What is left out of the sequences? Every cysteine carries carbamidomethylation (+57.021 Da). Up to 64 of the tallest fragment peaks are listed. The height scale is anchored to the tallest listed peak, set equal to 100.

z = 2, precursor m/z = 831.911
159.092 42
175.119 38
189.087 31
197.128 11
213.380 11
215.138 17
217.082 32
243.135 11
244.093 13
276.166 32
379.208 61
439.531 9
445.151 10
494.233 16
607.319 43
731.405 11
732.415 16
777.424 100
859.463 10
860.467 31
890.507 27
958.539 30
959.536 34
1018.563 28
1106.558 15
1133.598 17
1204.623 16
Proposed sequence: ELEWM(ox)VQNELVTR, confident, 99%
Mods: oxidation on M5 | Elemental formula: C72H115N19O24S | Matched intensity: 32% | Bond coverage: 6 of 12 | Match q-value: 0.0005 | Observed mass: 1661.807 Da | Order taken from the database: E1-L2, E3-M5, N8-V11
Fragment matches: 159.092 -> Imm-W, 175.119 -> y1, 959.536 -> y8 13C, 276.166 -> y2, 958.539 -> y8, 215.138 -> a2, 243.135 -> b2, 731.405 -> y6, 859.463 -> y7

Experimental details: Organism: Microbacterium sp. Sample conditions: strain: HG3. The proteins underwent trypsin digestion. The instrument was Q Exactive HF.